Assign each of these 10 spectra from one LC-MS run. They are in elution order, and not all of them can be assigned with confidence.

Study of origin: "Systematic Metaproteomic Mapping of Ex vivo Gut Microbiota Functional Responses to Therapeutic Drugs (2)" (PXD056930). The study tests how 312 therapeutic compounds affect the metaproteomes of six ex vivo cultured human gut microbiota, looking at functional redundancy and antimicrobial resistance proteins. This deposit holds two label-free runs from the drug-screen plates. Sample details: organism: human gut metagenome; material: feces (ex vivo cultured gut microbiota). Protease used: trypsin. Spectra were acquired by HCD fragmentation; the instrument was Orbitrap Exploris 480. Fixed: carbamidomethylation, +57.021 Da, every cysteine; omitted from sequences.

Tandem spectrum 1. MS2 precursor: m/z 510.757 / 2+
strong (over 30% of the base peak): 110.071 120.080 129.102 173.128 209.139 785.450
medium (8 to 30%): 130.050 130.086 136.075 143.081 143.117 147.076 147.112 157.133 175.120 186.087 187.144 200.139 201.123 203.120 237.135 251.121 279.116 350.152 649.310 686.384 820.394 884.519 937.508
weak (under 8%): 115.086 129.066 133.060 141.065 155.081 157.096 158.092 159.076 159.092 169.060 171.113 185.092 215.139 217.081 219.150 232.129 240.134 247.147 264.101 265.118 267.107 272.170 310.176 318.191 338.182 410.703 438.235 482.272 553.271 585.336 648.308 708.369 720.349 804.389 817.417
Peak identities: 147.112 is y1; 310.176 is y2; 438.235 is y4; 820.394 is y8; 410.703 is y8^2+; 201.123 is b2; 129.102 is y1-18; 130.086 is y1-17; 240.134 is b3-18; 173.128 is a2; 110.071 is immonium H; 136.075 is immonium Y
Interpretation: SIGTSHGAYK
Conf.: low

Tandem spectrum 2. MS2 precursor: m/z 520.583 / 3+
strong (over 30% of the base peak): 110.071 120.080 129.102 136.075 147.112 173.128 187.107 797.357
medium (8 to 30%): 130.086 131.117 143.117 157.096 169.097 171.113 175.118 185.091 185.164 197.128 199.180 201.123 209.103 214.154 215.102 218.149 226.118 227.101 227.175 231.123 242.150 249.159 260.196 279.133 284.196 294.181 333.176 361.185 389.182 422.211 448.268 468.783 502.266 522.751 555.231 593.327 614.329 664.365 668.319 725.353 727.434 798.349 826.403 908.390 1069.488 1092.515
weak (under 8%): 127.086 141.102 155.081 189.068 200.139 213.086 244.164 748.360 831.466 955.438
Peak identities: 175.118 is y1; 725.353 is y6; 826.403 is y7; 955.438 is y8; 1069.488 is y9; 215.102 is b2; 448.268 is y3-18; 187.107 is a2; 136.075 is immonium Y
Interpretation: DVLYNETGDSKYR
Conf.: fairly high

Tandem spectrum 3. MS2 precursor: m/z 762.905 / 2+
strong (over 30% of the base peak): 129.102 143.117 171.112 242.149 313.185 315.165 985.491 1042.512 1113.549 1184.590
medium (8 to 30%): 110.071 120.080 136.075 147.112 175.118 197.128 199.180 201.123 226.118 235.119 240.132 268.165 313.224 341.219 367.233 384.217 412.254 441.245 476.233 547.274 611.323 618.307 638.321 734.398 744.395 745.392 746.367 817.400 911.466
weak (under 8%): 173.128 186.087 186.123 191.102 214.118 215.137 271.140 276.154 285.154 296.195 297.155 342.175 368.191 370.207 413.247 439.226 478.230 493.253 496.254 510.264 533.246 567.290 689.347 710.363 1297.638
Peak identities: 147.112 is y1; 276.154 is y2; 476.233 is y4; 547.274 is y5; 618.307 is y6; 689.347 is y7; 746.367 is y8; 817.400 is y9; 985.491 is y11; 493.253 is y11^2+; 1042.512 is y12; 1113.549 is y13; 1184.590 is y14; 171.112 is b2; 242.149 is b3; 341.219 is b4; 412.254 is b5; 129.102 is y1-18; 143.117 is a2; 313.224 is a4; 214.118 is int AAA; 226.118 is int AGP; 240.132 is int PAA; 271.140 is int AAGA; 285.154 is int AAAA; 297.155 is int AAGP; 313.185 is int AVAA; 368.191 is int PAAGA; 439.226 is int PAAGAA
Interpretation: AVAVAAGPAAGAAAAEEK
Conf.: high

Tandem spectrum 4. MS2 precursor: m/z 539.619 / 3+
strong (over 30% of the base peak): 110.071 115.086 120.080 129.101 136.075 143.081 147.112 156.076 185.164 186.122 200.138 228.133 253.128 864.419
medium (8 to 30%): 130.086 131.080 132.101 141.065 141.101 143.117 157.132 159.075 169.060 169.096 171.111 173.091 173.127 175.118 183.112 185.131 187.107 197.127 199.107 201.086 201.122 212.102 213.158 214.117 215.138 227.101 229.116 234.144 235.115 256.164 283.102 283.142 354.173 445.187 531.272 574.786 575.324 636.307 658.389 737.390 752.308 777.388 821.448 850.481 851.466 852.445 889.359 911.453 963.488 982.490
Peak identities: 156.076 is y1; 253.128 is y2; 354.173 is y3; 531.272 is y10^2+; 574.786 is y11^2+; 143.081 is b2; 256.164 is b3; 115.086 is a2; 110.071 is immonium H
Interpretation: AALNVSAETGHVITPH
Conf.: medium

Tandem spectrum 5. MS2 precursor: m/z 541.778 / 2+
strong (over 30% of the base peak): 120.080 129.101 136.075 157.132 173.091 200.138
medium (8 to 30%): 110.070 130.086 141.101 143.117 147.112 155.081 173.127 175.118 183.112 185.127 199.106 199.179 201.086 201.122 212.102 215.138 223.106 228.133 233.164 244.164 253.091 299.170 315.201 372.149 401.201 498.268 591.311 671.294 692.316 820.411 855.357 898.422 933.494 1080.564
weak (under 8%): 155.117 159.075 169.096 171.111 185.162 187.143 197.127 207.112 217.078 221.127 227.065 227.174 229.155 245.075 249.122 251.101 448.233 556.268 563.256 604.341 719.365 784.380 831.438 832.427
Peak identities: 372.149 is y3; 556.268 is y5; 671.294 is y6; 784.380 is y7; 898.422 is y8; 185.127 is b2; 299.170 is b3; 217.078 is y2-18; 831.438 is b8-17; 157.132 is a2; 110.070 is immonium H
Interpretation: ALNLDAIHDT
Conf.: medium

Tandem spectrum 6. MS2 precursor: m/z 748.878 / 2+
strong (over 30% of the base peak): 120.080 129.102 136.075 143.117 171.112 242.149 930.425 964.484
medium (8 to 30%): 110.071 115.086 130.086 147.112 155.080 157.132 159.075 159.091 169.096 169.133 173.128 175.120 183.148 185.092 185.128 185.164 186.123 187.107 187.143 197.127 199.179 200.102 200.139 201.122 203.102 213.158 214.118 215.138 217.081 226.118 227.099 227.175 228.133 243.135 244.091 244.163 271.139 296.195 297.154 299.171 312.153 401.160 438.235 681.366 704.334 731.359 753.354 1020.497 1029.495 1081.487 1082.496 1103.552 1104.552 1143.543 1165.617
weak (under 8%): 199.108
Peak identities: 175.120 is y1; 681.366 is y5; 964.484 is y8; 203.102 is b2; 185.092 is b2-18; 401.160 is b4-18; 120.080 is immonium F; 136.075 is immonium Y
Interpretation: TTESLPGEFPYVR isolated at M+1
Conf.: low

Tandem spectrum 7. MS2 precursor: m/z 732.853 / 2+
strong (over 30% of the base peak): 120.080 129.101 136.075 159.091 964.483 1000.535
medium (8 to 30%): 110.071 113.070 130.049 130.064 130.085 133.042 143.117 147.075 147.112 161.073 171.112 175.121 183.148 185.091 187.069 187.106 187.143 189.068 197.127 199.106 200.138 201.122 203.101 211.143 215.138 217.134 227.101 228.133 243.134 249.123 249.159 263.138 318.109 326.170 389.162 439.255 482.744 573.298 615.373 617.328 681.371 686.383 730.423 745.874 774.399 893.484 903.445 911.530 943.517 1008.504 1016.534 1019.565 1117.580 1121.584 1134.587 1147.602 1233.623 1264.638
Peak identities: 573.298 is y5; 686.383 is y6; 943.517 is y9; 1000.535 is y10; 1147.602 is y11; 189.068 is b2; 318.109 is b3; 161.073 is a2; 120.080 is immonium F
Interpretation: GMEFGGSILRPEAT
Conf.: medium

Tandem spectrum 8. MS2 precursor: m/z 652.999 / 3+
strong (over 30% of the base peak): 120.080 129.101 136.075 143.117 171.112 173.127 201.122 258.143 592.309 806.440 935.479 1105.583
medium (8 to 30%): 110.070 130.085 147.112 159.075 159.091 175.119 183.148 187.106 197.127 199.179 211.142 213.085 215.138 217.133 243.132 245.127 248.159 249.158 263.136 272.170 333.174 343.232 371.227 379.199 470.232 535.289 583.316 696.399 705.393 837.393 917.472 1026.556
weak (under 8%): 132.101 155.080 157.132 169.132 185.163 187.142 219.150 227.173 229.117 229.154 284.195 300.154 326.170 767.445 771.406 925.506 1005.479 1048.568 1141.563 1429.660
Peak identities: no assignments
Interpretation: no confident match

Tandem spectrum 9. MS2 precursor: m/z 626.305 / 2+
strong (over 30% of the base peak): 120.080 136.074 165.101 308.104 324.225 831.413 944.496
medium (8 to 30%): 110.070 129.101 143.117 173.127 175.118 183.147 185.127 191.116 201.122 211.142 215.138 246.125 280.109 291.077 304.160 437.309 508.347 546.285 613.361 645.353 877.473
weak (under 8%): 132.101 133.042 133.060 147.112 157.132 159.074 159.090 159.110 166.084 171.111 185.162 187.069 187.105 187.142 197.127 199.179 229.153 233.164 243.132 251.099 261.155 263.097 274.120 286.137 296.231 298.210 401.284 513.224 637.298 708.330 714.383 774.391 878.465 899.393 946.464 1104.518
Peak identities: 175.118 is y1; 304.160 is y2; 546.285 is y4; 645.353 is y5; 774.391 is y6; 831.413 is y7; 944.496 is y8; 1104.518 is y9; 308.104 is b2; 280.109 is a2; 143.117 is int IG-28; 159.074 is int GE-28; 171.111 is int IG; 187.069 is int GE; 215.138 is int LE-28; 243.132 is int LE; 246.125 is int CI-28; 274.120 is int CI; 286.137 is int GEV; 120.080 is immonium F; 133.042 is immonium C(cam)
Interpretation: FCIGEVLEER
Conf.: high

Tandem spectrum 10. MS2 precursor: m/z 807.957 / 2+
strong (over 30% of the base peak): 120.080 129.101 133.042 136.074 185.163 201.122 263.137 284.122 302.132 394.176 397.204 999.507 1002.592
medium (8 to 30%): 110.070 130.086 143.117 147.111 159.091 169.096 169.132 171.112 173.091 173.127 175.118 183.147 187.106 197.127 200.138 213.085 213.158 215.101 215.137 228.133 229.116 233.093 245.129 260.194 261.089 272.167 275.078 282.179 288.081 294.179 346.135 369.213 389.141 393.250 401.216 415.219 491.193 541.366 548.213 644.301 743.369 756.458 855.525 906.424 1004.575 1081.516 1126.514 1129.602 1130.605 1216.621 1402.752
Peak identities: 147.111 is y1; 260.194 is y2; 541.366 is y5; 756.458 is y7; 855.525 is y8; 1002.592 is y9; 1402.752 is y13; 213.158 is b2; 129.101 is y1-18; 130.086 is y1-17; 185.163 is a2; 282.179 is int PAI; 288.081 is int GDD; 120.080 is immonium F
Interpretation: LVGDDLFVTNPAILK
Conf.: high